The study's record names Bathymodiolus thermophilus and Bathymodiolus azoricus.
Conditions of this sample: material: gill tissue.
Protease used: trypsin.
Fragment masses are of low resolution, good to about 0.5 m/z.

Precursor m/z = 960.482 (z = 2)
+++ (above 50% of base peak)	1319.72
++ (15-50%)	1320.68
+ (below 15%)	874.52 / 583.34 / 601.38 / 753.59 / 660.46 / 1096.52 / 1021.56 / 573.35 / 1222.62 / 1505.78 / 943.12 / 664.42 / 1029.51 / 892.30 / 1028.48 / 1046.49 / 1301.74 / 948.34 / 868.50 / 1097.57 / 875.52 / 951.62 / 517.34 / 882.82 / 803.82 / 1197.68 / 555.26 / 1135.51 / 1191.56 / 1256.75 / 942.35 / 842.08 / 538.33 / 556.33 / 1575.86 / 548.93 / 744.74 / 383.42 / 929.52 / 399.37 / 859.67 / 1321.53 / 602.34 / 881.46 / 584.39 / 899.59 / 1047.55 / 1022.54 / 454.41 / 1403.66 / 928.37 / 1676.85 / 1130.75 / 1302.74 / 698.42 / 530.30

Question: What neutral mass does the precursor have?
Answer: Computed: 1918.949 Da. Method: (m/z − 1.00728) × 2.

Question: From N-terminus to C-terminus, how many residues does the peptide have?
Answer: Residues: 17.

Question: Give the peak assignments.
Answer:
ion	m/z
y5	517.34
a5	573.35
b5-18	583.34
b5-18 isotope	584.39
b5	601.38
b5 isotope	602.34
y12^2	660.46
y6	664.42
y13^2	753.59
y14^2	803.82
y15^2	868.50
y8	874.52
y8 isotope	875.52
prec-18^2	951.62
y9	1021.56
y9 isotope	1022.54
b9-18	1028.48
b9-17	1029.51
b9	1046.49
b9 isotope	1047.55
y11	1222.62
y12-18	1301.74
y12	1319.72
y12 isotope	1320.68
y13	1505.78
b15	1676.85

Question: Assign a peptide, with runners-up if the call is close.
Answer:
1. LAETWPSNFPIFGDTPK 99%

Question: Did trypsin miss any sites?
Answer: There are none.